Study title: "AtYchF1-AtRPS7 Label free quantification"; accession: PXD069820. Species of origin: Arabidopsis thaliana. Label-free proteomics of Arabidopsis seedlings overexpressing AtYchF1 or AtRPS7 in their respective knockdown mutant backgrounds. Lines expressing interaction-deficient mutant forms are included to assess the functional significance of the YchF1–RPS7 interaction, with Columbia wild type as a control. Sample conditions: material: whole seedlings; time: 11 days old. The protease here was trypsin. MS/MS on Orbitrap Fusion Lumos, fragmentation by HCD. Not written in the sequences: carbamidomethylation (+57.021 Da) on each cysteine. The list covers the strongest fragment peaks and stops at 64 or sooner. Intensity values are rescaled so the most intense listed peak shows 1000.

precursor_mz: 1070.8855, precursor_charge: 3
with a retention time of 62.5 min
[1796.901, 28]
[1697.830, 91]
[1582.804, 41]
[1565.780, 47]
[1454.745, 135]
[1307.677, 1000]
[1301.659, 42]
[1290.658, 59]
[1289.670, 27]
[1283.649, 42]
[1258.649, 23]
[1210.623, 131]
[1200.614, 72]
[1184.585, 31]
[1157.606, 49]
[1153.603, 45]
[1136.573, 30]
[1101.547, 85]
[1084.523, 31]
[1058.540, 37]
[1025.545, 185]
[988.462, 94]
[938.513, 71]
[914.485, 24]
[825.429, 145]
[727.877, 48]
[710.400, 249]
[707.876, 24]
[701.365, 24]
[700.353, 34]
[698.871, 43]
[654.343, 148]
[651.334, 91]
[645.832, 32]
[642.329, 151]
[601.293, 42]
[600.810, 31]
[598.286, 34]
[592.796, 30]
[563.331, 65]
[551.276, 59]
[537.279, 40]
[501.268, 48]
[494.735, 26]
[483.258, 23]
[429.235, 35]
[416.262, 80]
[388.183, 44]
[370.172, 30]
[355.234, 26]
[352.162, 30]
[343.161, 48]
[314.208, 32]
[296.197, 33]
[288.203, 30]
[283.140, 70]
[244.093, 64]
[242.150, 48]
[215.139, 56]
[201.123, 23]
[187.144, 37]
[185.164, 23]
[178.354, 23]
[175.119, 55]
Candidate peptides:
  TDK(carb)IKDEDIVTLVDQFPGQSIDFFGALR, probability 75%
  (carb)-TDKIKDEDIVTLVDQFPGQSIDFFGALR, probability 15%
The fragments leave the site open.
Observed mass: 3209.635 Da
Fragment annotation for the first candidate:
- y1, 175.119
- y2, 288.203
- y4, 416.262
- y5, 563.331
- y6, 710.400
- y7, 825.429
- y8, 938.513
- y9, 1025.545
- y10, 1153.603
- y11, 1210.623
- y12, 1307.677
- y12^2, 654.343
- y13, 1454.745
- y13^2, 727.877
- y14, 1582.804
- y15, 1697.830
- y16, 1796.901
- b3, 388.183
- b4, 501.268
- b8, 988.462
- b8^2, 494.735
- b9, 1101.547
- b9^2, 551.276
- b10, 1200.614
- b10^2, 600.810
- b11, 1301.659
- b11^2, 651.334
- b12^2, 707.876
- y10-NH3, 1136.573
- y12-H2O, 1289.670
- y12-NH3, 1290.658
- y12-NH3^2, 645.832
- y14-NH3, 1565.780
- b3-H2O, 370.172
- b4-H2O, 483.258
- b9-NH3, 1084.523
- b11-H2O, 1283.649
- b11-H2O^2, 642.329
- b12-H2O^2, 698.871
- internal TL-CO, 187.144
- internal VT, 201.123
- internal TL, 215.139
- internal GAL, 242.150
- internal DQ, 244.093
- internal PGQ, 283.140
- internal IVT-H2O, 296.197
- internal IVT, 314.208
- internal VDQ, 343.161
- internal DIVT, 429.235
- internal PGQSID, 598.286